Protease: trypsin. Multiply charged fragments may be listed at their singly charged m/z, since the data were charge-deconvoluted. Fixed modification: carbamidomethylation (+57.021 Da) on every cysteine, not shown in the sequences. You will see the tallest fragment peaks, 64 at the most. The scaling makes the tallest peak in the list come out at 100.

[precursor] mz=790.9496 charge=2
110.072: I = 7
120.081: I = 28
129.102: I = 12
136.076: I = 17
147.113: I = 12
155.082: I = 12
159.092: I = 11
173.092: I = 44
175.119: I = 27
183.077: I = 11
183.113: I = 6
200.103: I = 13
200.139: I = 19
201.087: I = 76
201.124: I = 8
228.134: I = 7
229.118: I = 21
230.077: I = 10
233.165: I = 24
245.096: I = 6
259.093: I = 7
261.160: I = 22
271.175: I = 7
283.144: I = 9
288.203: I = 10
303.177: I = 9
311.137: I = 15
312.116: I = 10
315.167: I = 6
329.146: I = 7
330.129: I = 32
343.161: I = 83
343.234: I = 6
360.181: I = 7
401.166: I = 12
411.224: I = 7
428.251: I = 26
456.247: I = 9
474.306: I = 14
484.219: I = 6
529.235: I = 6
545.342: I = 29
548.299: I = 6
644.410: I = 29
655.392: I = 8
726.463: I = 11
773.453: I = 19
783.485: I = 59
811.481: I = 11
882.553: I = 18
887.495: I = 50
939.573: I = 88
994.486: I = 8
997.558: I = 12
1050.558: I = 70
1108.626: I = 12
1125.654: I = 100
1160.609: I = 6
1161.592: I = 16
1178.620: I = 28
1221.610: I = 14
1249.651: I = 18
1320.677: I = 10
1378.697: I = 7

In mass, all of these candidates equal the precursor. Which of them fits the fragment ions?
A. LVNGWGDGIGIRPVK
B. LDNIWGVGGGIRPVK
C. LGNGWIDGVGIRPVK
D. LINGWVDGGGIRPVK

B, namely LDNIWGVGGGIRPVK.

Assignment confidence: 99%
Ion assignments:
mz,ion
147.113,y1
343.234,y3
726.463,y7
783.485,y8
882.553,y9
939.573,y10
1125.654,y11
229.118,b2
343.161,b3
456.247,b4
129.102,y1-H2O
1108.626,y11-NH3
201.124,a2
315.167,a3
428.251,a4
228.134,internal GGI
159.092,Imm-W